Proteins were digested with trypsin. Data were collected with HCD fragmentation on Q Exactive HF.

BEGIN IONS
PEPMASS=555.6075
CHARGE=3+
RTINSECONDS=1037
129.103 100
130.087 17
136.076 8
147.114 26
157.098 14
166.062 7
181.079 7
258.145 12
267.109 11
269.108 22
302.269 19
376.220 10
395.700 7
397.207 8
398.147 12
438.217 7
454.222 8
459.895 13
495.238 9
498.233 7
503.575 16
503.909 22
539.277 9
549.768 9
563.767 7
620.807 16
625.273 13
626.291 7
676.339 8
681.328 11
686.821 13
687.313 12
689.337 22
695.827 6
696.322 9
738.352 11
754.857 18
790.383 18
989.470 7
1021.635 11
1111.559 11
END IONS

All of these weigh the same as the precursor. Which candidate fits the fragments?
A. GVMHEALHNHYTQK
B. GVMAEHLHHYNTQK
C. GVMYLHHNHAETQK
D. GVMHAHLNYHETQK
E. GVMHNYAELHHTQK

A, sequence GVMHEALHNHYTQK. The b and y ions that match come to 18 for A, 11 for B, 6 for C, 7 for D and 7 for E.

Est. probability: 99%
Fragment matches: 129.103 [a2] | 147.114 [y1] | 269.108 [internal-MH] | 689.337 [y11++] | 503.909 [y12+++ 13C] | 754.857 [y12++] | 790.383 [y6] | 130.087 [y1-NH3] | 503.575 [y12+++] | 620.807 [y10++] | 157.098 [b2] | 459.895 [y11+++] | 625.273 [b6] | 686.821 [b12-H2O++] | 687.313 [b12-NH3++] | 258.145 [y2-NH3] | 398.147 [internal-MHE] | 1111.559 [y9] | 267.109 [internal-HE] | 738.352 [b7] | 376.220 [y3] | 696.322 [b12++ 13C] | 495.238 [b9++] | 539.277 [y4] | 136.076 [Y immonium] | 676.339 [y5] | 989.470 [b9] | 563.767 [b10++] | 438.217 [b8++] | 395.700 [y6++] | 695.827 [b12++]